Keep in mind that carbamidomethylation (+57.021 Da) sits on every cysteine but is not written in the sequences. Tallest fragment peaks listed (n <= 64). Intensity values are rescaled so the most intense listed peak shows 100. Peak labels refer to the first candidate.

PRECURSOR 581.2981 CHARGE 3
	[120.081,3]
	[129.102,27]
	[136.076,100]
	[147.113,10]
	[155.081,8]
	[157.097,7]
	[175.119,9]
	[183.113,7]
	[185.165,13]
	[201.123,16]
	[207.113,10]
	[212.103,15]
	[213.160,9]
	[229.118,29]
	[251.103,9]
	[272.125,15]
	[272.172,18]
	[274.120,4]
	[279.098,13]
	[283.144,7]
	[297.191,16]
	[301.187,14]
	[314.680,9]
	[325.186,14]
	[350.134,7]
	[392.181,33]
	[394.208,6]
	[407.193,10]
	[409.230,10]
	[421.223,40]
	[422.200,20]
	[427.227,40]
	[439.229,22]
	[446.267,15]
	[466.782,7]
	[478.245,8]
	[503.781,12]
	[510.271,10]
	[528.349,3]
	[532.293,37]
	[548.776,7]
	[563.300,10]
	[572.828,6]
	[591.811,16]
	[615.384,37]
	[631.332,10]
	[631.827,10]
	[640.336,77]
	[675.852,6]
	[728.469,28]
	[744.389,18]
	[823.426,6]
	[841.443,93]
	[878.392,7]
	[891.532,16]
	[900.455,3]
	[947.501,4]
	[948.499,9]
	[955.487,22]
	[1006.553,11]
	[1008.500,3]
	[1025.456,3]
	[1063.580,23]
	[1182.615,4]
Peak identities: {"136.076": "immonium Y", "841.443": "y7", "640.336": "y12++", "421.223": "y7++", "392.181": "b3", "229.118": "b2", "439.229": "internal-PGGIN", "955.487": "y8", "744.389": "y6", "272.172": "y2", "201.123": "a2", "591.811": "y11++", "212.103": "internal-NP", "325.186": "internal-INP", "279.098": "internal-DY", "631.827": "y12-NH3++", "563.300": "y10++", "631.332": "y12-H2O++", "409.230": "y3", "175.119": "y1", "251.103": "internal-DY-CO", "478.245": "y8++", "155.081": "internal-PG", "350.134": "internal-DYA", "823.426": "y7-H2O", "675.852": "y13++", "1182.615": "y11"}
Peptide: IDYAPGGINPPHTHPR
Confidence: fair, 70%
Lower-ranked matches: IDYAPGGLNPPHTHPR - speculative, 25%
Observed mass: 1740.872 Da

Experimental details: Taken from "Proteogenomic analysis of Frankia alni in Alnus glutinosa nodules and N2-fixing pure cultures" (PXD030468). The protease used was trypsin. Recorded on Q Exactive HF.